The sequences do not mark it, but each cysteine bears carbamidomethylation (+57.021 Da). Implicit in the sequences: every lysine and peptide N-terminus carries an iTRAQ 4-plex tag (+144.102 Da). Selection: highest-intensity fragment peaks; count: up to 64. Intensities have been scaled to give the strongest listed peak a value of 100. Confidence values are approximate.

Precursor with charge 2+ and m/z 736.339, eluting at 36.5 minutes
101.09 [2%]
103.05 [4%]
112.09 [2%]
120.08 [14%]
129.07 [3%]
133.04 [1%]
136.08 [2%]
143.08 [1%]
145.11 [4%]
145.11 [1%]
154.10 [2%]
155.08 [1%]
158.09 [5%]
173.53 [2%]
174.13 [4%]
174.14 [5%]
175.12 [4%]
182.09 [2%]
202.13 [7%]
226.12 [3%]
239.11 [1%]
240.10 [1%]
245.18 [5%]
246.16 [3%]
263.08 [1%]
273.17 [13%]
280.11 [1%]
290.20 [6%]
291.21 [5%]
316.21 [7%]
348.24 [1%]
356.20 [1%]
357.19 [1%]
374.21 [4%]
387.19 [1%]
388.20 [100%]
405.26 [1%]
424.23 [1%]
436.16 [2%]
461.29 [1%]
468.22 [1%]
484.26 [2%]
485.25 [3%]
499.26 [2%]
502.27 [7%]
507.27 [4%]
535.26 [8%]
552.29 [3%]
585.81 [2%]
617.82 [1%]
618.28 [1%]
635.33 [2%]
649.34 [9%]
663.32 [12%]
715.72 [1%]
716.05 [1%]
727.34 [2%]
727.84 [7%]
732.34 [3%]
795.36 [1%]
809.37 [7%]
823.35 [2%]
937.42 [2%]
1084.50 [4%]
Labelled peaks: 175.12 = y1; 246.16 = y2; 374.21 = y3; 502.27 = y4; 649.34 = y5; 809.37 = y6; 937.42 = y7; 1084.50 = y8; 202.13 = b1; 273.17 = b2; 388.20 = b3; 535.26 = b4; 663.32 = b5; 823.35 = b6; 158.09 = y1-NH3; 356.20 = y3-H2O; 357.19 = y3-NH3; 484.26 = y4-H2O; 485.25 = y4-NH3; 174.14 = a1; 245.18 = a2; 507.27 = a4; 635.33 = a5; 795.36 = a6; 727.34 = precursor-H2O^2; 727.84 = precursor-NH3^2; 436.16 = int(FQC); 112.09 = Imm-R-NH3; 120.08 = Imm-F; 133.04 = Imm-C(cam); 145.11 = whole tag
Top candidate: GADFQCFQQAR (prob. 90%)
Modified residues: only the fixed ones
Calculated monoisotopic mass: 1470.6796 Da
Matched intensity: 77%
Backbone bonds with an ion: 10 of 10
Source protein: Collagen alpha-1(XVIII) chain (COL18A1, P39060)
Residues: 1599-1609
Taxon: Homo sapiens
Measured neutral mass: 1470.663 Da
Residues the ladder does not order: none

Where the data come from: Species of origin: Homo sapiens. Enzyme used for proteolysis: trypsin. Acquisition details: instrument LTQ Orbitrap, fragmentation HCD.